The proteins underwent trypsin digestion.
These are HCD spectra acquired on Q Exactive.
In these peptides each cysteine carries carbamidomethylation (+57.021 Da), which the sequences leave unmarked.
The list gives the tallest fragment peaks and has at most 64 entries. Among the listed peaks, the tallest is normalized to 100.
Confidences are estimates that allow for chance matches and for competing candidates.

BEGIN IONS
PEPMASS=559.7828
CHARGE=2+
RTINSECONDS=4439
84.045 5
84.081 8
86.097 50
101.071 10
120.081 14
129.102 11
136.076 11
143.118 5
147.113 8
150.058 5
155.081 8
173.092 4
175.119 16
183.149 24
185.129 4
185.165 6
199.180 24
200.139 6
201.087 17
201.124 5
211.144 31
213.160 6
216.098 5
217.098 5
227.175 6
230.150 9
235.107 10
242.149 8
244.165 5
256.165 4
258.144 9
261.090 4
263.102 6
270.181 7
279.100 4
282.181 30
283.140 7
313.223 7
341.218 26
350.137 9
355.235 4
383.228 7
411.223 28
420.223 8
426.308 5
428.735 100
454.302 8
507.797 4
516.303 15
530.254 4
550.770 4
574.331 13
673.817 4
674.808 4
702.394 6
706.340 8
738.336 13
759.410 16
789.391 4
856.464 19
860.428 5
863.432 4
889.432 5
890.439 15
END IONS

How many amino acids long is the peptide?
10 residues.

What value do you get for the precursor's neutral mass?
Using (m/z − 1.00728) × 2, the mass is 1117.551 Da.

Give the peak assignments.
y1 = 175.119, y5 = 574.331, y6 = 702.394, y7 = 759.410, y8 = 856.464, y8++ = 428.735, b2 = 263.102, y8-NH3++ = 420.223, a2 = 235.107, int(PGQ) = 283.140, immonium Q-NH3 = 84.045, immonium L/I = 86.097, immonium Q = 101.071, immonium F = 120.081

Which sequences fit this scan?
1. FDPGQSQAIR [0.99]

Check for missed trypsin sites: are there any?
No missed sites.